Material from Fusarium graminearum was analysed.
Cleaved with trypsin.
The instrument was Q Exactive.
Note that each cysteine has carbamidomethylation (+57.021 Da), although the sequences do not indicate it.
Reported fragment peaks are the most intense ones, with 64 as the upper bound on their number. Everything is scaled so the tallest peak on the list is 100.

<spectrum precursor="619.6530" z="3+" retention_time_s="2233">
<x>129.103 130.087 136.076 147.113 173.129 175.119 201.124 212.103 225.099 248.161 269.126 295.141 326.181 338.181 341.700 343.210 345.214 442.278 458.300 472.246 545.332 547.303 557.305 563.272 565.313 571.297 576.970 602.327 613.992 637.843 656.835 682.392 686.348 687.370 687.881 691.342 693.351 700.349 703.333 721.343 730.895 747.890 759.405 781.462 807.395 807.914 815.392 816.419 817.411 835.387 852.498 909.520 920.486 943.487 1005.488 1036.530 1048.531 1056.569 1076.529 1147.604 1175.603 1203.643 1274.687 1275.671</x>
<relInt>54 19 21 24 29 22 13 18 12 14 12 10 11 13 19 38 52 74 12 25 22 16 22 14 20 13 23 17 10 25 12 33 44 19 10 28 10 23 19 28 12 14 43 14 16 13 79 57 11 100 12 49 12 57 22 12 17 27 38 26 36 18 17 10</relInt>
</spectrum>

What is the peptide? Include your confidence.
AGPNGSVAFLKEEDVPAR
Conf.: secure
Alternative assignments: none found

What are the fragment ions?
175.119: y1, 269.126: GPN internal, 326.181: y3-NH3, 343.210: y3, 442.278: y4, 472.246: y8²⁺, 557.305: y5, 576.970: y16³⁺, 602.327: y10²⁺, 637.843: y11²⁺, 686.348: y6, 687.370: y12²⁺, 730.895: y13²⁺, 759.405: y14²⁺, 807.914: y15-NH3²⁺, 815.392: y7, 816.419: y15²⁺, 943.487: y8, 1056.569: y9, 1203.643: y10, 1274.687: y11